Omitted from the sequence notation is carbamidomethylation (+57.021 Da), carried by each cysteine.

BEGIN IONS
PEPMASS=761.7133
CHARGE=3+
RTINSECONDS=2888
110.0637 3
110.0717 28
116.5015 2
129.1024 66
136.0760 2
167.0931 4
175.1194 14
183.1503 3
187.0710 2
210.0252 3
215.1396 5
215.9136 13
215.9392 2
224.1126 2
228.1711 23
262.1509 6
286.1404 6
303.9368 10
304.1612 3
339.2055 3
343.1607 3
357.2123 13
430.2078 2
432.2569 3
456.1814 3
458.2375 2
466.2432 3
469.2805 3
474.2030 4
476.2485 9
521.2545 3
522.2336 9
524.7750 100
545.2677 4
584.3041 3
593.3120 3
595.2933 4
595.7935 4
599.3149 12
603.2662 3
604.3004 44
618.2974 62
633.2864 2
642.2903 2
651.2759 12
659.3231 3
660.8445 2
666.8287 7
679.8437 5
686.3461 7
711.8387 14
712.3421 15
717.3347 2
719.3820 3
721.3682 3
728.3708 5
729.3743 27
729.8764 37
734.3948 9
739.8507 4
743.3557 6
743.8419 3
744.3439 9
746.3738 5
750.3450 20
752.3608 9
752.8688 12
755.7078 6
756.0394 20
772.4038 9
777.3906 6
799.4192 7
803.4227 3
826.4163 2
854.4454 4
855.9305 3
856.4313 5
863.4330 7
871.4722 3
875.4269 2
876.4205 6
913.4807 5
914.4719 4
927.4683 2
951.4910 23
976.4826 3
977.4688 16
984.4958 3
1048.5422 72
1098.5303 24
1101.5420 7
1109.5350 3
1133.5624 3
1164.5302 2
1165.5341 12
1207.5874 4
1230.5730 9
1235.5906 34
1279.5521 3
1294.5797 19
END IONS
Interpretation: RGSELGGAAGQGGHPPGYTSLASR
Chance of being right: 0.99
Modifications: none; Chemical formula: C95H151N33O33; Calculated mass: 2282.1152 Da; Backbone bonds with an ion: 12 of 23; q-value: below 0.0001; Source protein: EMILIN-1 (Emilin1, Q99K41); Position in protein: 384-407
What each peak is: 524.7750 y10++ | 1048.5422 y10 | 618.2974 b14++ | 1235.5906 b14 | 110.0717 H immonium | 1098.5303 b13 | 951.4910 y9 | 756.0394 p-NH3+++ | 175.1194 y1 | 476.2485 y9++ | 666.8287 b15++ | 799.4192 b9 | 262.1509 y2 | 755.7078 p-H2O+++ | 856.4313 b10 | 728.3708 b8 | 1207.5874 a14 | 854.4454 y8 | 984.4958 b11 | 584.3041 y11-H2O++ | 593.3120 y11++ | 521.2545 b12++ | 430.2078 b4 | 136.0760 Y immonium | 927.4683 y20++

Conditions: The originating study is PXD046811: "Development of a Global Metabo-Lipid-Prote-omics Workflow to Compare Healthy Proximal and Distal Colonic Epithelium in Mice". Species sampled: Mus musculus. The protease used was trypsin. The mass spectrometer used was Q Exactive HF-X, with HCD as the fragmentation method.